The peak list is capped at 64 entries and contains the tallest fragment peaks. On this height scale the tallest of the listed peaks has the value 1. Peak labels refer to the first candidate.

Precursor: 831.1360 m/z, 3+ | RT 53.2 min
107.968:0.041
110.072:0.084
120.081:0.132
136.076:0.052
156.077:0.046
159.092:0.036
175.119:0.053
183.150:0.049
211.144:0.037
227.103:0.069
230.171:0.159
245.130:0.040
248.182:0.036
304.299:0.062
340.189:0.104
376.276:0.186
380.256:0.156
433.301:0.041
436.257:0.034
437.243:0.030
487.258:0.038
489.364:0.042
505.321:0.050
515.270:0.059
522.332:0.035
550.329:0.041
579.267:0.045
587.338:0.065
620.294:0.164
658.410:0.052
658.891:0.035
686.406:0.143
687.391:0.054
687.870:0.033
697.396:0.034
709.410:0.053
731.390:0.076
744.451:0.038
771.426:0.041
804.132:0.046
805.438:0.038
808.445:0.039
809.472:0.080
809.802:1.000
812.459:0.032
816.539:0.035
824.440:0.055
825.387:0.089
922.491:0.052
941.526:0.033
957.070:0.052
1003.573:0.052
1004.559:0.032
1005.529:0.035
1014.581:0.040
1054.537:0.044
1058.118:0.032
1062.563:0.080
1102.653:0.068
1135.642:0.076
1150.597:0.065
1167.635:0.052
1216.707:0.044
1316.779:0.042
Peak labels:
175.12	y1
380.26	y4^2
1003.57	y6
1102.65	y7
1316.78	y9
658.89	y9^2
957.07	y15^2
1014.58	y16^2
1058.12	y17^2
579.27	b3
805.44	b5
1005.53	b7
515.27	b3-CH4SO
809.80	precursor-CH4SO^3
230.17	whole tag
Rank 1: [+229.1629]-M[+15.9949]SDILAEGITIVEDINK[+229.1629]R
ID confidence: 0.90
PTMs: a TMT 6/10/11-plex tag on the N-terminus, oxidation on M1 and a TMT 6/10/11-plex tag on K17; Elemental formula: C102[13C]8H189N25[15N]2O35S; Share of listed intensity explained: 39%; Stretches of unproven order: A6-E7, G8-I9, T10-I11, E13-D14, I15-K17

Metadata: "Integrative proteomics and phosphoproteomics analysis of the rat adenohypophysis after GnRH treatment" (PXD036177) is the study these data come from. Taxon: Rattus norvegicus. Proteins were cut into peptides with trypsin. Spectra were recorded on Q Exactive HF using HCD fragmentation.